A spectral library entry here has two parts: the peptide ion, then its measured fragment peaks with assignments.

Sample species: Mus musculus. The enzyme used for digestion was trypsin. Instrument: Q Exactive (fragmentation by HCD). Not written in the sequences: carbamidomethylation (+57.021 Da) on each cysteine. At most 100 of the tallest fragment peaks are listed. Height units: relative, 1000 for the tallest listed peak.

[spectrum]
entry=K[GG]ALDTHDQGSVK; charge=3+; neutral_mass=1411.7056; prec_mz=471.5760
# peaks
* 104.053   92
* 104.627   28
* 110.071   189 [immonium H]
* 115.050   189
* 115.087   27
* 129.102   476 [y1-H2O]
* 130.086   231 [y1-NH3]
* 141.102   437
* 145.097   164
* 147.113   316 [y1]
* 157.134   41
* 160.079   24
* 173.092   39
* 175.119   51
* 204.135   31
* 205.100   34
* 214.119   48
* 229.166   28
* 239.113   40
* 244.165   25
* 246.181   42 [y2]
* 282.181   100
* 312.174   29
* 314.181   38 [b2]
* 315.163   33
* 353.255   96
* 370.246   28
* 378.229   29
* 385.692   185 [y7++]
* 386.241   36
* 405.706   43
* 414.210   34
* 419.708   30
* 427.209   35 [y8-H2O++]
* 427.697   43
* 427.886   146
* 433.561   181
* 433.714   34
* 436.217   538 [y8++]
* 441.218   35
* 442.982   29
* 446.563   44
* 448.218   39 [b7++]
* 452.569   1000
* 453.314   33
* 456.254   38
* 459.892   30
* 460.009   167
* 460.256   136
* 467.221   49 [LDTH internal]
* 485.270   88
* 493.729   118 [y9++]
* 501.258   27
* 518.293   140 [y5]
* 523.264   36
* 542.299   106 [b4]
* 546.755   87
* 550.273   396 [y10++]
* 555.761   105
* 575.265   30 [b10-H2O++]
* 576.783   37 [y11-H2O++]
* 577.283   40 [y11-NH3++]
* 585.792   307 [y11++]
* 621.339   280
* 633.320   240 [y6]
* 649.835   213
* 656.856   37
* 678.350   48
* 709.359   106
* 730.671   35
* 810.406   116
* 986.452   34 [y9]
Certainty: very high, 99%

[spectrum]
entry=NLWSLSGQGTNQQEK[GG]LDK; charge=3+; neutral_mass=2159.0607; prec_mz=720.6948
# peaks
* 155.117   106
* 159.092   420 [immonium W]
* 173.128   83
* 183.112   131
* 185.092   75
* 198.124   26
* 200.139   716 [a2]
* 201.124   30
* 228.134   189 [b2]
* 228.153   20
* 243.145   118
* 260.198   28
* 261.155   37
* 262.140   128 [y2]
* 271.139   146
* 273.118   27 [SGQ internal]
* 274.118   42
* 320.161   171
* 348.155   388
* 356.228   125
* 365.182   85
* 369.191   38
* 374.239   1000
* 375.222   95 [y3]
* 406.208   415
* 414.212   190 [b3]
* 434.204   33
* 477.245   813
* 519.292   26
* 537.303   403
* 562.297   32
* 572.285   26
* 590.289   255
* 607.343   169
* 608.340   193
* 617.358   84 [y4]
* 637.820   27 [y10++]
* 703.357   62
* 718.193   35
* 730.354   76 [y12++]
* 731.674   43
* 746.404   72 [y5]
* 765.361   73 [y13-NH3++]
* 773.874   107 [y13++]
* 830.404   89 [y14++]
* 857.439   26 [y6-NH3]
* 865.430   33 [y15-NH3++]
* 873.931   110 [y15++]
* 874.456   105 [y6]
* 901.421   25
* 958.462   29 [y16-NH3++]
* 958.977   31
* 966.973   122 [y16++]
* 985.492   32 [y7-NH3]
* 1002.524   102 [y7]
* 1116.563   88 [y8]
* 1217.594   34 [y9]
* 1274.630   204 [y10]
* 1459.699   33 [y12]
* 1546.734   36 [y13]
Certainty: very high, 99%

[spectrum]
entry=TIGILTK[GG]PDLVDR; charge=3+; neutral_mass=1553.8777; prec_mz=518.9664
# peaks
* 110.071   23
* 120.081   49
* 129.102   46
* 136.075   22
* 141.102   21
* 142.123   46
* 143.118   140 [IG-CO internal]
* 167.055   14
* 169.133   13
* 171.113   89 [IG internal]
* 175.119   116 [y1]
* 185.092   13 [PD-CO internal]
* 187.144   1000 [a2]
* 197.128   16 [b2-H2O]
* 199.180   21
* 213.087   23 [PD internal]
* 215.139   182 [b2]
* 239.175   17
* 243.145   24
* 271.115   179
* 271.141   38
* 272.160   93 [b3]
* 284.196   55 [IGI internal]
* 290.146   27 [y2]
* 299.062   51
* 309.156   21
* 326.175   23
* 344.192   56 [TK[GG] internal]
* 354.177   16
* 357.249   39 [a4]
* 357.692   58 [y6++]
* 367.234   36 [b4-H2O]
* 385.244   72 [b4]
* 389.214   43 [y3]
* 413.252   15
* 415.037   13
* 439.267   43 [LTK[GG]-H2O internal]
* 457.276   56 [LTK[GG] internal]
* 478.762   90 [y7++]
* 502.299   121 [y4]
* 528.804   14
* 529.287   72 [y8++]
* 576.821   29 [y9-H2O++]
* 585.828   59 [y9++]
* 609.374   28
* 613.861   26
* 617.325   59 [y5]
* 627.381   43
* 661.876   19 [y11-H2O++]
* 697.346   12 [y6-NH3]
* 714.377   763 [y6]
* 956.514   99 [y7]
* 1057.562   125 [y8]
* 1170.646   47 [y9]
Certainty: very high, 99%

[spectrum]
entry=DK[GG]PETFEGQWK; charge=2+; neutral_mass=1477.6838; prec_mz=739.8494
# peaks
* 110.072   97
* 129.102   91 [y1-H2O]
* 136.076   38
* 147.112   35 [y1]
* 159.092   38 [immonium W]
* 175.119   41
* 204.134   93
* 227.103   54 [PE internal]
* 242.112   28
* 243.145   38
* 253.129   136
* 261.156   315
* 271.140   410
* 295.142   29
* 299.060   33
* 312.165   128
* 328.147   46 [PET internal]
* 330.176   136 [a2]
* 333.189   100 [y2]
* 340.162   109 [b2-H2O]
* 341.144   41 [b2-NH3]
* 358.172   299 [b2]
* 518.270   111 [y4]
* 561.265   146 [y9++]
* 646.329   43
* 647.316   48 [y5]
* 717.359   94
* 731.855   101
* 789.342   34
* 794.383   55 [y6]
* 800.396   56
* 864.393   94
* 895.423   145 [y7]
* 963.466   39
* 975.419   45
* 1024.477   39 [y8]
* 1025.475   41 [y8 13C]
* 1104.504   35 [y9-NH3]
* 1121.526   1000 [y9]
* 1142.506   44
Certainty: very high, 99%

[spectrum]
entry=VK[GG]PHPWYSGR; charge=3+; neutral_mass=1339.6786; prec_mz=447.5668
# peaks
* 101.071   40
* 110.071   337 [immonium H]
* 115.050   122
* 115.087   46
* 116.071   26
* 120.081   286
* 125.071   102
* 129.102   383
* 130.065   31
* 130.086   42
* 133.042   26
* 136.075   182 [immonium Y]
* 141.102   134
* 143.118   163
* 147.112   110
* 149.023   239
* 159.091   40 [immonium W]
* 166.061   342
* 167.033   50
* 167.055   203
* 168.313   27
* 169.051   29
* 171.138   26
* 175.119   164 [y1]
* 191.129   27
* 207.124   183
* 212.121   213
* 214.119   154
* 219.129   50
* 223.064   28
* 229.116   25
* 232.140   31 [y2]
* 235.118   769
* 243.143   89
* 244.119   148
* 251.149   40
* 253.130   51
* 256.144   117
* 260.647   140
* 267.654   30
* 270.646   35
* 271.139   437
* 278.648   41
* 284.138   146
* 292.645   291
* 309.172   84
* 319.172   100 [y3]
* 327.190   35
* 333.083   31
* 340.197   50
* 342.212   33 [b2]
* 343.015   87
* 359.027   264
* 361.025   809
* 363.178   31
* 378.692   30
* 383.187   357 [y6++]
* 403.229   35
* 404.222   40
* 407.217   33
* 423.234   50
* 428.559   31
* 430.215   43
* 431.086   96
* 442.711   98 [y7-H2O++]
* 451.716   132 [y7++]
* 465.204   29 [y4-NH3]
* 475.237   49
* 477.256   35 [K[GG]PH internal]
* 482.234   400 [y4]
* 487.235   330
* 498.758   43
* 500.242   132 [y8++]
* 505.250   48
* 548.318   29
* 562.266   186
* 576.325   45 [b4]
* 577.296   30
* 593.302   38
* 621.309   40 [y9++]
* 641.317   91
* 642.310   43
* 659.325   514
* 668.310   332 [y5]
* 724.349   105
* 756.376   36
* 765.365   1000 [y6]
* 768.385   30
* 999.475   50 [y8]
Certainty: very high, 99%